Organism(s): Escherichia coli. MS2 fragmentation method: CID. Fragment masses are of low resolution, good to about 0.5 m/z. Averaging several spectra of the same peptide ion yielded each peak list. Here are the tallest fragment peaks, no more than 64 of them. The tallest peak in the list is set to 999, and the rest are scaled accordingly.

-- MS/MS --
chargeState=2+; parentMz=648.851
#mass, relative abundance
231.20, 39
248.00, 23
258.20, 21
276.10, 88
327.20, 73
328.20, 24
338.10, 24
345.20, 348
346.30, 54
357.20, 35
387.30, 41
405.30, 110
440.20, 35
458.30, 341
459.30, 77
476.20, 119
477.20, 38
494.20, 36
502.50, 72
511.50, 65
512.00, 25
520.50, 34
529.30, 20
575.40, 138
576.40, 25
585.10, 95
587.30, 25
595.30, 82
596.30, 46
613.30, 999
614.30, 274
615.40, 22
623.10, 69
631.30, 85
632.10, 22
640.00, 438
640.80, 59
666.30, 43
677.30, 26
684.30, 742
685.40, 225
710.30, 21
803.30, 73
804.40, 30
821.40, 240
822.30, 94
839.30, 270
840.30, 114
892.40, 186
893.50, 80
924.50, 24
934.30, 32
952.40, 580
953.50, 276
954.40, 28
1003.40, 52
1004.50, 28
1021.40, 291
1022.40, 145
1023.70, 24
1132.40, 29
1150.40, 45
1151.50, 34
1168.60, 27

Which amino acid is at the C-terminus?
Lysine, i.e. K.

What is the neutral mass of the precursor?
A neutral mass of 1295.687 Da follows from (m/z − 1.00728) × 2.

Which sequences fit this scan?
FKEAHPEIPTK (0.99)

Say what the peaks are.
258.20 = b2-H2O; 276.10 = b2; 327.20 = y3-H2O; 345.20 = y3; 405.30 = b3; 440.20 = y4-H2O; 458.30 = y4; 476.20 = b4; 477.20 = b4 iso1; 575.40 = y10^2; 587.30 = y5; 595.30 = b5-H2O; 613.30 = b5; 614.30 = b5 iso1; 640.00 = precursor-H2O^2; 666.30 = y6-H2O; 684.30 = y6; 685.40 = y6 iso1; 710.30 = b6; 803.30 = y7-H2O; 821.40 = y7; 839.30 = b7; 840.30 = b7 iso1; 892.40 = y8; 893.50 = y8 iso1; 952.40 = b8; 953.50 = b8 iso1; 1003.40 = y9-H2O; 1021.40 = y9; 1022.40 = y9 iso1; 1150.40 = b10; 1151.50 = b10 iso1

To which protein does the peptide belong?
Lipoyl synthase (lipA, P60716), residues 221 to 231.

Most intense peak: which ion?
At m/z 613.30: b5, corresponding to the first 5 residues (FKEAH), charge 1+.

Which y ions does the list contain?
y3, y4, y5, y6, y7, y8, y9 and y10.

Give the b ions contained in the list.
b2, b3, b4, b5, b6, b7, b8 and b10.